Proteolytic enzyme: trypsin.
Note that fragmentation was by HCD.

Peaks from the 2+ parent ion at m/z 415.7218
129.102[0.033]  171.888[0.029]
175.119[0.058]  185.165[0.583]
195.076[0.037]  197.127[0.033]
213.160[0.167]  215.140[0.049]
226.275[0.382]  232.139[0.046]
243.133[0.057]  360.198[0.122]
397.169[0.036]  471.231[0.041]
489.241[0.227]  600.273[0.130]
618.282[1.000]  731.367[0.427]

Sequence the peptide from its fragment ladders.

The precursor at m/z 415.7218 with charge 2+ has a neutral mass of 829.429 Da.

y ions, from the C-terminus, starting at water plus a proton (19.018):
y1 175.119: +156.101 = R
y2 232.139: +57.020 = G
y3 360.198: +128.059 = Q
y4 489.241: +129.043 = E
y5 618.282: +129.041 = E
y6 731.367: +113.085 = L/I
Intact peptide (MH+) less the final y ion: 99.07 = V

The matching peptide is VLEEQGR; 829.429 Da is its calculated mass. Note that the steps do not separate L from I.

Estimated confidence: confident
Labelled peaks: 175.119 [y(1)+], 185.165 [a(2)+], 213.160 [b(2)+], 215.140 [internal-LE-CO], 232.139 [y(2)+], 243.133 [internal-LE], 360.198 [y(3)+], 471.231 [y(4)-H2O+], 489.241 [y(4)+], 600.273 [y(5)-H2O+], 618.282 [y(5)+], 731.367 [y(6)+]